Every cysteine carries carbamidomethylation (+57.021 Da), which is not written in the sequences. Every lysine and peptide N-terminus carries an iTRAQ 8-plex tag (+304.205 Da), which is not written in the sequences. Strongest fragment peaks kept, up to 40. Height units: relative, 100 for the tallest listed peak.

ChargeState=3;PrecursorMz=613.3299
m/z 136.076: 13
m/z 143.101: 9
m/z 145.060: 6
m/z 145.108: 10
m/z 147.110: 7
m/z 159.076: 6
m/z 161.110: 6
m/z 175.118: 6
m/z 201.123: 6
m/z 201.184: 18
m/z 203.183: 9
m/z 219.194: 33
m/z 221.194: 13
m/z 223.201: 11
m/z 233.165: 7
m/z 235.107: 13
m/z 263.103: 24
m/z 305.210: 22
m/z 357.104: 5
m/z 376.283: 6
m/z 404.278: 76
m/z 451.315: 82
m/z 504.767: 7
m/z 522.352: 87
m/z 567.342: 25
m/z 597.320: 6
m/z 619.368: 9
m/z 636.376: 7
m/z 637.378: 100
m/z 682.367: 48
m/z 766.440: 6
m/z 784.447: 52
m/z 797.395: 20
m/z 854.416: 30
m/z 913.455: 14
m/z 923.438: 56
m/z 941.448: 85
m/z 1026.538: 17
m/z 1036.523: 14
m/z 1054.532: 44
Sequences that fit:
* VYDN[+0.9840]GSLFDAK	99%
PTMs: deamidation on N4 | Error: -2.2 ppm | Neutral mass: 1836.968 Da
Explained peaks:
136.076	imm(Y)
145.060	int GS
201.123	int SL
235.107	int FD-CO
263.103	int FD
305.210	intact tag
376.283	a1
404.278	b1
451.315	y1
522.352	y2
567.342	b2
619.368	y3-H2O
637.378	y3
682.367	b3
766.440	y4-H2O
784.447	y4
797.395	b4
854.416	b5
913.455	a6
923.438	b6-H2O
941.448	b6
1026.538	a7
1036.523	b7-H2O
1054.532	b7

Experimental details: Sample organism: Phaeodactylum tricornutum. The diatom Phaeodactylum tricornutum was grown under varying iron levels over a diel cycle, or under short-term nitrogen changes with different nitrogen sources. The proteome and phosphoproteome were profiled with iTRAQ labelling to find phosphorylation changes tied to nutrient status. The sample: material: cells. The peptides result from digestion with trypsin. For these measurements the instrument was LTQ Orbitrap Velos.